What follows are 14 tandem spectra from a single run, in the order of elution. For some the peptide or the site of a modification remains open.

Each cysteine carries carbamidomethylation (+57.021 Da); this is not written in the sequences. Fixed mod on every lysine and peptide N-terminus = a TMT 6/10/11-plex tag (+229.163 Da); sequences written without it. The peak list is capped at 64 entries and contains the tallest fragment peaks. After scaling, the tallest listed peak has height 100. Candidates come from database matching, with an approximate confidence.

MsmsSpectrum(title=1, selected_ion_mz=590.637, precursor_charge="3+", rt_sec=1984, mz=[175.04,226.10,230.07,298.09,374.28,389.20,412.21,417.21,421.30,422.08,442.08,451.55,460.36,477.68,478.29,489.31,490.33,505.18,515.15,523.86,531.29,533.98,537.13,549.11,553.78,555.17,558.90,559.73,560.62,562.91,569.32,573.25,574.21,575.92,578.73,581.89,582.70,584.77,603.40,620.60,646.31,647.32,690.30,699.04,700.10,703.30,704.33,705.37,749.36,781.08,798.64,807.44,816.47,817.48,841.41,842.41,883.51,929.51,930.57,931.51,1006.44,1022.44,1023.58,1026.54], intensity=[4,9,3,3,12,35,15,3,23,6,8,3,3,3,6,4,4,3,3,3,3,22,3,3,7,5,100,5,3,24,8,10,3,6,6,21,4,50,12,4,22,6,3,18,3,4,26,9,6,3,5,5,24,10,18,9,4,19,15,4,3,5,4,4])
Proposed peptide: ATEDGLIHTNDQAR
Assignment confidence: near certain
Annotation: 175.04 (y1); 374.28 (y3 or a2); 412.21 (y7-18(2+)); 421.30 (y7(2+)); 477.68 (y8(2+)); 489.31 (y4); 531.29 (b3); 533.98 (b8(2+)); 562.91 (y10(2+)); 603.40 (y5); 646.31 (b4); 647.32 (b4+i); 699.04 (b11(2+)); 703.30 (b5); 704.33 (y6); 705.37 (y6+i); 816.47 (b6); 817.48 (b6+i); 841.41 (y7); 842.41 (y7+i); 929.51 (b7)

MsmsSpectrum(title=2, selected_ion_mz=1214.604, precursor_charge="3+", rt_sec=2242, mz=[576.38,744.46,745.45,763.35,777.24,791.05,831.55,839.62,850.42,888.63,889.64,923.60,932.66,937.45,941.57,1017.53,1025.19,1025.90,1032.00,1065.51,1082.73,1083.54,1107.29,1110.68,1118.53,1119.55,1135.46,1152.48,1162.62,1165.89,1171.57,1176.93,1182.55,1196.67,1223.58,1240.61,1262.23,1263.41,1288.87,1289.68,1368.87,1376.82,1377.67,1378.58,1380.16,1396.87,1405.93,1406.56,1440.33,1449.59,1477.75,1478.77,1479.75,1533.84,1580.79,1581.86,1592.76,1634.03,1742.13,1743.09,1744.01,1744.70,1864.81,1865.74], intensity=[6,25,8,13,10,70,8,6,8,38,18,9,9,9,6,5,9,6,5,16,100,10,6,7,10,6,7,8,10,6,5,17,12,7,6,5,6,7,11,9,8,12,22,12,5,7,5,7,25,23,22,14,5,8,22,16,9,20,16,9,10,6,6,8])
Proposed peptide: ESSTESSQSAKPVSGQ(+0.98)DTSGNTEGSPAAEK
Assignment confidence: toss-up
Close rivals: ESSTESSQSAKPVSGQDTSGNTEGSPAAEK at M+1 (long shot)
Annotation (best match): 576.38 (y3); 744.46 (y5); 763.35 (b5); 791.05 (b11(2+)); 831.55 (y6); 839.62 (b12(2+)); 850.42 (b6); 888.63 (y7); 889.64 (y7+i); 932.66 (b14(2+)); 937.45 (b7); 1017.53 (y8); 1065.51 (b8); 1082.73 (b17(2+)); 1118.53 (y9); 1119.55 (y9+i); 1135.46 (b9-17); 1152.48 (b9); 1176.93 (b19(2+)); 1196.67 (b20-18(2+)); 1223.58 (b10); 1289.68 (y11); 1368.87 (b23-18(2+)); 1376.82 (y12); 1377.67 (b23(2+)); 1396.87 (y24(2+)); 1440.33 (y25(2+)); 1449.59 (b25(2+)); 1477.75 (y13); 1478.77 (y13+i); 1533.84 (b27(2+)); 1580.79 (b11); 1581.86 (b11+i); 1592.76 (y14); 1634.03 (b29(2+) or y29-17(2+))

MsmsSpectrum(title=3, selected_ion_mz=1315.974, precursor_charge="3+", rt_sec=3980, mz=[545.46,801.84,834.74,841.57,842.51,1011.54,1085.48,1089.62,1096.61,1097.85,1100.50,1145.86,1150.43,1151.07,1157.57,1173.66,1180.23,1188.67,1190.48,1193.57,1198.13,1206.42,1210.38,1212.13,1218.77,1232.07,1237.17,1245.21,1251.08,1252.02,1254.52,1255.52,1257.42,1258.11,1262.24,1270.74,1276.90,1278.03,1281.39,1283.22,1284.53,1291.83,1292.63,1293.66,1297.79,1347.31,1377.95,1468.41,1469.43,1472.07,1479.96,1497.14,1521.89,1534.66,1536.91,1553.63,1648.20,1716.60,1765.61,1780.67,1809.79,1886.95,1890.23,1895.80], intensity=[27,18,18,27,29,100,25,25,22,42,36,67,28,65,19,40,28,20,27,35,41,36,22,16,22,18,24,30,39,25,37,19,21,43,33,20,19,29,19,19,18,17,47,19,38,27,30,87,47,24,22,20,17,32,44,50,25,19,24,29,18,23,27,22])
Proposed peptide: VSEEAESQQQWDTSKGEQVSQN(+0.98)GLPAEQGSPR
Assignment confidence: very likely
Annotation: 545.46 (b3 or b8(2+)); 841.57 (y8); 1011.54 (y10); 1089.62 (b8); 1096.61 (b15(2+)); 1100.50 (y19(2+)); 1151.07 (y20(2+)); 1254.52 (y12); 1255.52 (y12+i); 1468.41 (b22(2+)); 1497.14 (b23(2+)); 1536.91 (y26(2+)); 1553.63 (b24(2+)); 1765.61 (y30(2+) or b28(2+)); 1809.79 (y31(2+))

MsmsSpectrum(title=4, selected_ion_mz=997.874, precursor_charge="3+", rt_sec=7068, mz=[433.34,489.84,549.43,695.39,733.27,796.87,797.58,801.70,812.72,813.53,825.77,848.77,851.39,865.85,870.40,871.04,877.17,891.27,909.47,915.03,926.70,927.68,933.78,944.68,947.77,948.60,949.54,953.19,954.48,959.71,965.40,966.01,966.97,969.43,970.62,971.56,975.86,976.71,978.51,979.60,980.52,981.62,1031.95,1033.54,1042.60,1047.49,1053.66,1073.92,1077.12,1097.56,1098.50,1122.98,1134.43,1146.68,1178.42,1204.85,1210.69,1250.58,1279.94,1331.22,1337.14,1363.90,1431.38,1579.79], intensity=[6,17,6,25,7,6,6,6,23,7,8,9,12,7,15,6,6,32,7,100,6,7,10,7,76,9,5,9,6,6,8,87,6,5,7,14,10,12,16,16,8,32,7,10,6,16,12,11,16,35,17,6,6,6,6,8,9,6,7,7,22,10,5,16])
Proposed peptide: KENVIFFQQGMLPAM(+15.99)SFDGK at M+1
Assignment confidence: near certain
Annotation: 433.34 (y2); 549.43 (y8(2+)); 695.39 (y4); 796.87 (b9(2+)); 825.77 (b10(2+)); 891.27 (b11(2+)); 947.77 (b12(2+)); 966.01 (y15-18(2+)); 1042.60 (b5); 1097.56 (y8); 1098.50 (y8+i); 1210.69 (y9); 1279.94 (b18(2+))

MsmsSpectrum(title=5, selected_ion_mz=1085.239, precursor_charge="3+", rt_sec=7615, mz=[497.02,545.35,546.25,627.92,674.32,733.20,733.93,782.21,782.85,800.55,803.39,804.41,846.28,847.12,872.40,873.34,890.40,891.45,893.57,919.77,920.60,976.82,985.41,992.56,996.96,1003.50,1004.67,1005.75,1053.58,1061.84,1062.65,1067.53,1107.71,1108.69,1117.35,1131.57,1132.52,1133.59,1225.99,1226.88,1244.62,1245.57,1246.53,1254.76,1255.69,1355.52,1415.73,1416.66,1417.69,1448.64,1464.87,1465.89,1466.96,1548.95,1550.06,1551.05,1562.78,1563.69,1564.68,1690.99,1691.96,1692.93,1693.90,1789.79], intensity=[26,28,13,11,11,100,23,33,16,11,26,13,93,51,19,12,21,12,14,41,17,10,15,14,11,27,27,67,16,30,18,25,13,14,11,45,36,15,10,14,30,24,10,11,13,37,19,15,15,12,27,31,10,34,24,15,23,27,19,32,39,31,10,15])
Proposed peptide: EADEESLQLGN(+0.98)FPEPLFDVCKK
Assignment confidence: toss-up
Close rivals: EADEESLQLGNFPEPLFDVCKK at M+1 (long shot); EADEESLQ(+0.98)LGNFPEPLFDVCKK (long shot)
Annotation (best match): 497.02 (y4(2+)); 545.35 (b3); 546.25 (b3+i); 627.92 (y6(2+)); 674.32 (b4); 733.20 (y8(2+)); 782.21 (b12(2+)); 803.39 (b5); 804.41 (b5+i); 846.28 (y10(2+)); 872.40 (b6-18); 873.34 (b6-18+i); 890.40 (b6); 891.45 (b6+i); 893.57 (y3); 919.77 (y11(2+)); 985.41 (b7-18); 992.56 (y4); 1003.50 (b7); 1005.75 (y13(2+)); 1061.84 (y14(2+)); 1107.71 (y5); 1131.57 (b8 or b18(2+)); 1244.62 (b9); 1245.57 (b9+i); 1254.76 (y6); 1355.52 (y19(2+)); 1448.64 (y21(2+)); 1464.87 (y8); 1563.69 (b12); 1564.68 (b12+i); 1690.99 (y10); 1691.96 (y10+i); 1789.79 (b14)

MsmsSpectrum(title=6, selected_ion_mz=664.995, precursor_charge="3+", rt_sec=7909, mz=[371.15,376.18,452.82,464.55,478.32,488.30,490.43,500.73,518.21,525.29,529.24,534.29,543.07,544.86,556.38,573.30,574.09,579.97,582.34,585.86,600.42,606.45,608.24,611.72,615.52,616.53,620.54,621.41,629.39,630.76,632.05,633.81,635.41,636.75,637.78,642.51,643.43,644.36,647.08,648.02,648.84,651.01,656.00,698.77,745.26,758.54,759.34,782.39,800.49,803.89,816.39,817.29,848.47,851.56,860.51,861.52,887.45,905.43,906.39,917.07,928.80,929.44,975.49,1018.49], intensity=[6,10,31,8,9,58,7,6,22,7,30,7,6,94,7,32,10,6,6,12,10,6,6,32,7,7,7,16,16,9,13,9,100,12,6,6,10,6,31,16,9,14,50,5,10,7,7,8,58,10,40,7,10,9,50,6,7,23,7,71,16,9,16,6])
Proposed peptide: TDICQGALGDCWLLAA
Assignment confidence: very likely
Annotation: 544.86 (b8(2+)); 573.30 (y5 or b9(2+)); 630.76 (b10(2+)); 803.89 (b12(2+)); 848.47 (y7); 851.56 (b13-18(2+)); 860.51 (b13(2+)); 905.43 (y8); 906.39 (y8+i); 917.07 (b14(2+)); 975.49 (b7); 1018.49 (y9)

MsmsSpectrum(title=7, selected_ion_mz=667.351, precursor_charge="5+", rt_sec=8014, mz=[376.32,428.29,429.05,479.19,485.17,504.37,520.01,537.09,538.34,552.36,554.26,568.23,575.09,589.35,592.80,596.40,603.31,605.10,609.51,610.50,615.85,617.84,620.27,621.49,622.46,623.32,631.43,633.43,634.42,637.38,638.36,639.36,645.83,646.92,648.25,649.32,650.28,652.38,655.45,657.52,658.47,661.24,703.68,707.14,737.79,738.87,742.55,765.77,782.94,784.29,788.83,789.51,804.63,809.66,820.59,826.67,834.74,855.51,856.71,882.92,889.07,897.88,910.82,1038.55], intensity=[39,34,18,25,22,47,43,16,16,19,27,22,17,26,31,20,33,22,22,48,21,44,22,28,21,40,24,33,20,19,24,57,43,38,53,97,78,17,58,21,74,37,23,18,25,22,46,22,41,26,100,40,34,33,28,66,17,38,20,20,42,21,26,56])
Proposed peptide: LLDGNLLDGQAEVFGSDDDHIQFVQK at M+1
Assignment confidence: very likely
Annotation: 376.32 (y1); 428.29 (a2); 504.37 (y2); 603.31 (y3); 742.55 (b5); 826.67 (y20(3+)); 855.51 (b6); 856.71 (b6+i); 882.92 (y13(2+))

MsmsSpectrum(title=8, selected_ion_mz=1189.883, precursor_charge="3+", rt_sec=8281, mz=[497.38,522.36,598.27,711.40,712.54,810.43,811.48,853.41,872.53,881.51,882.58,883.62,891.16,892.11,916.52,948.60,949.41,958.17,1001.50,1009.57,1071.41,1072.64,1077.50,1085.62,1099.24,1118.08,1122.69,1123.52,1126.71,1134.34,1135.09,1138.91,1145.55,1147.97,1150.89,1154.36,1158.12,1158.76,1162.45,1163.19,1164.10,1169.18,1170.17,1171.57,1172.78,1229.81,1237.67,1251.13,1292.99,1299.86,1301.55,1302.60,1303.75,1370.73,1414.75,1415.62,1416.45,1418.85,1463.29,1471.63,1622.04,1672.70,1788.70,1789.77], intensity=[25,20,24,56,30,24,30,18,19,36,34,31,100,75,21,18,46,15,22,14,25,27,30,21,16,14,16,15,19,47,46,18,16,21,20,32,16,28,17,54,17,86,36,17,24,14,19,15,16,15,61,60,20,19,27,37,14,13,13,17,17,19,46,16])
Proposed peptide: YEPFSFADDIGSNN(+0.98)CGYYDLQAVLTHQGR
Assignment confidence: likely
Close rivals: YEPFSFADDIGSN(+0.98)NCGYYDLQAVLTHQGR (long shot)
Annotation (best match): 497.38 (y4); 522.36 (b2); 598.27 (y5); 711.40 (y6); 712.54 (y6+i); 810.43 (y7); 853.41 (b5); 881.51 (y8); 891.16 (y15(2+)); 948.60 (y16(2+)); 1009.57 (y9); 1071.41 (b7); 1077.50 (y19(2+)); 1122.69 (y10); 1134.34 (y20(2+)); 1237.67 (y11); 1301.55 (b9); 1302.60 (b9+i); 1370.73 (b22-18(2+)); 1414.75 (b10); 1471.63 (b11); 1672.70 (b13)

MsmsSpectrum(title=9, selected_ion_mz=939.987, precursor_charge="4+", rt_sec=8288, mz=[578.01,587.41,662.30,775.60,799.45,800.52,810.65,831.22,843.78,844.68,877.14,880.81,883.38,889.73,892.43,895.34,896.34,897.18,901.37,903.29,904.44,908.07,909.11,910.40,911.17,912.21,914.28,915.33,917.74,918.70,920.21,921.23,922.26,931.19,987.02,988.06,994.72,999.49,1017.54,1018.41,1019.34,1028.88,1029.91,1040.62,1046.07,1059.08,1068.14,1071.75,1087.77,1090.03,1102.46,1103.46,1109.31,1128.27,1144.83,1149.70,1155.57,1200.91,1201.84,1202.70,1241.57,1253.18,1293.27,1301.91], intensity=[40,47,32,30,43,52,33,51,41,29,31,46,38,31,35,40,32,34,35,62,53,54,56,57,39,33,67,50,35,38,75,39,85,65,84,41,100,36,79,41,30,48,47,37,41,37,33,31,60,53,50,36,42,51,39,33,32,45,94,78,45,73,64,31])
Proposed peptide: NSGVPDDIFKLDDLSVLDLSHNQLTECPR at M+1
Assignment confidence: toss-up
Close rivals: NSGVPDDIFKLDDLSVLDLSHN(+0.98)QLTECPR (long shot); NSGVPDDIFKLDDLSVLDLSHNQ(+0.98)LTECPR (long shot)
Annotation (best match): 587.41 (b4); 662.30 (y5); 775.60 (y6); 799.45 (b6); 903.29 (y7); 994.72 (b14(2+) or b23(3+)); 1017.54 (y8); 1018.41 (y8+i); 1087.77 (b16(2+)); 1201.84 (b18(2+)); 1241.57 (y10); 1301.91 (b20(2+))

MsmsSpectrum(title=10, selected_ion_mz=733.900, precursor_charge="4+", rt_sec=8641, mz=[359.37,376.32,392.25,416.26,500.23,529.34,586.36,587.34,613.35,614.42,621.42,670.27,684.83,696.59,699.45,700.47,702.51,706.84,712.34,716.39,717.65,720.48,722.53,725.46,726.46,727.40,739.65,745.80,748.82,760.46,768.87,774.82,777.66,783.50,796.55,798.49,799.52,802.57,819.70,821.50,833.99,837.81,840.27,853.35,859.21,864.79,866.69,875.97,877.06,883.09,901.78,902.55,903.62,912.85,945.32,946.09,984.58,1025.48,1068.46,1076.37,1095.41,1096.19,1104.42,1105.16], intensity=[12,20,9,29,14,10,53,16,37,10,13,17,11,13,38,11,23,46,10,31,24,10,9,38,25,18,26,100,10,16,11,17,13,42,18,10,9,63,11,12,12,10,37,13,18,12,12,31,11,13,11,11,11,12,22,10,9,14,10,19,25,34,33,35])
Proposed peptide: AAQLIGTCSQNVAAIQEQVLGLGALR, carrying a sodium ion in place of a proton (+21.982 Da) at an undetermined site
Assignment confidence: very likely
Annotation: 359.37 (y3); 416.26 (y4); 500.23 (b3); 529.34 (y5); 586.36 (y6); 587.34 (y6+i); 613.35 (b4); 614.42 (b4+i); 699.45 (y7); 700.47 (y7+i); 783.50 (b6); 798.49 (y8); 837.81 (y16(2+)); 901.78 (y17(2+)); 945.32 (y18(2+)); 1025.48 (y19(2+)); 1104.42 (y21(2+))

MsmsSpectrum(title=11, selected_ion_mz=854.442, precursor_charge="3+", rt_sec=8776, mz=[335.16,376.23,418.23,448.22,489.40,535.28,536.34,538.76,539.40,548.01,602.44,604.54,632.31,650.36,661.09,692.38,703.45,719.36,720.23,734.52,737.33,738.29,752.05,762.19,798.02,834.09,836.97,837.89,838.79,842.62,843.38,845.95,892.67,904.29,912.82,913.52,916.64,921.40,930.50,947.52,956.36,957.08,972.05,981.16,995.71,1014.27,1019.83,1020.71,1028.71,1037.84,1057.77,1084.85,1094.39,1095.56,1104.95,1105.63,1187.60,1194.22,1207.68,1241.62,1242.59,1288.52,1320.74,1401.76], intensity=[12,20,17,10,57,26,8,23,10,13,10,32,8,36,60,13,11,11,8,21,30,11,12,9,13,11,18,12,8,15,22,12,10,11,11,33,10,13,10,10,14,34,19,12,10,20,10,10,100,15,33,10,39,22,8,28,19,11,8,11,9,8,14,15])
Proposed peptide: STPPGPQTVLIFDELSDSLCR
Assignment confidence: near certain
Annotation: 335.16 (y2); 418.23 (b2); 448.22 (y3); 535.28 (y4); 536.34 (y4+i); 548.01 (y9(2+) or b9(2+)); 604.54 (b10(2+)); 632.31 (y5-18); 650.36 (y5); 661.09 (b11(2+)); 734.52 (y12(2+) or b12(2+)); 737.33 (y6); 738.29 (y6+i); 1014.27 (b17(2+)); 1057.77 (b18(2+)); 1094.39 (y9); 1095.56 (y9+i); 1194.22 (b20(2+)); 1207.68 (b10); 1241.62 (y10); 1242.59 (y10+i); 1320.74 (b11)

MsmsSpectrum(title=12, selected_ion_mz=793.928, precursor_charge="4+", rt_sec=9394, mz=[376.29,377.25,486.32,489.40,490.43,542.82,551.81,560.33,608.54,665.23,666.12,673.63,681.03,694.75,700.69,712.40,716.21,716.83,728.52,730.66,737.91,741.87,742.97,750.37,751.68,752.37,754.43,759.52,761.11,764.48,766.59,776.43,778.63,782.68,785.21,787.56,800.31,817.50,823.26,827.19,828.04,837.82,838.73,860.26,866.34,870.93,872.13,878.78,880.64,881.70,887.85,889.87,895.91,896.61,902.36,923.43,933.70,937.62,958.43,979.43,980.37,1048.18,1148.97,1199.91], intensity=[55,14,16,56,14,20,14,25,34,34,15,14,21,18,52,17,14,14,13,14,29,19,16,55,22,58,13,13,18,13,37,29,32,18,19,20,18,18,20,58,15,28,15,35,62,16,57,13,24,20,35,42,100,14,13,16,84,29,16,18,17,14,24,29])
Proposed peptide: FISNPNSIILAVTAANTDMATSEALK plus a sodium ion in place of a proton (+21.982 Da), site not determined
Assignment confidence: very likely
Annotation: 376.29 (y1); 489.40 (y2); 560.33 (y3); 759.52 (y5-17); 776.43 (y5); 787.56 (y13(2+)); 827.19 (b14-18(2+)); 837.82 (y14(2+)); 887.85 (y15(2+)); 902.36 (b6); 923.43 (y16(2+)); 979.43 (y17(2+) or b17(2+)); 1148.97 (b20(2+))

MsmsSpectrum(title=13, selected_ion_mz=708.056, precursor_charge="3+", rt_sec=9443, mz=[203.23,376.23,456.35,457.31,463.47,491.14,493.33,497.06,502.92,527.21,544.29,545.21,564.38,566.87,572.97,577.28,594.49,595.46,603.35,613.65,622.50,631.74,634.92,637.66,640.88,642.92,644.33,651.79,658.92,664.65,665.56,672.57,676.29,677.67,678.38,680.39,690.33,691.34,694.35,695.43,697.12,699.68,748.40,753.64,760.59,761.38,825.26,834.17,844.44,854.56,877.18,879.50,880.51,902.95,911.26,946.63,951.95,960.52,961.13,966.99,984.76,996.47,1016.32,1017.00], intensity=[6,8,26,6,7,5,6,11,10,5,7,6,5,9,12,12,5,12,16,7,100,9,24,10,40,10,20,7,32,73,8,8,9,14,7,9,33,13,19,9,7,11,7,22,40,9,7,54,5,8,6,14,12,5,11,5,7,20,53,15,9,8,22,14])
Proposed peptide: VFTPGQGNNVYIFPGVAL
Assignment confidence: very likely
Annotation: 203.23 (y2); 456.35 (y5); 457.31 (y5+i); 572.97 (b9(2+)); 577.28 (b3); 603.35 (y6); 622.50 (b10(2+)); 760.59 (b12(2+)); 834.17 (b13(2+)); 879.50 (y8); 911.26 (b15(2+)); 960.52 (b16(2+))

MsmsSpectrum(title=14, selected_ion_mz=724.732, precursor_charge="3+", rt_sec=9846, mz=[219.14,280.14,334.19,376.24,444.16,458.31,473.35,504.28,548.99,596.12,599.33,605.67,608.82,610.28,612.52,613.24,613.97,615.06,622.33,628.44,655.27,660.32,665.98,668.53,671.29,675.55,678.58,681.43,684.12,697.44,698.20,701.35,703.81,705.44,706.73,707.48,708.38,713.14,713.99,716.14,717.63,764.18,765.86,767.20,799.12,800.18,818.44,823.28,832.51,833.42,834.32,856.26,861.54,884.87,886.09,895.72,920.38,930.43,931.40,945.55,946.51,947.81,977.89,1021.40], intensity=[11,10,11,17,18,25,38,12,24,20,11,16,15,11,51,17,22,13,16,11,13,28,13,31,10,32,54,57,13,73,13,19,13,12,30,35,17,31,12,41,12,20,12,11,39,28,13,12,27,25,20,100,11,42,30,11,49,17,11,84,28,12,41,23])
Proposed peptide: QLTEMLPSILNQLGADSL
Assignment confidence: very likely
Annotation: 219.14 (y2); 334.19 (y3); 444.16 (y5-18); 678.58 (b10(2+)); 701.35 (b4); 832.51 (b5); 856.26 (b13(2+)); 884.87 (b14(2+)); 920.38 (b15(2+)); 930.43 (y9); 931.40 (y9+i); 945.55 (b6); 946.51 (b6+i); 977.89 (b16(2+)); 1021.40 (b17(2+))

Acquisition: The sample under study is from Homo sapiens. Conditions of this sample: fraction: 5. Digestion enzyme: trypsin. The measurements used Orbitrap Fusion Lumos as the mass spectrometer and CID for fragmentation. Fragment tolerance: 0.5 m/z.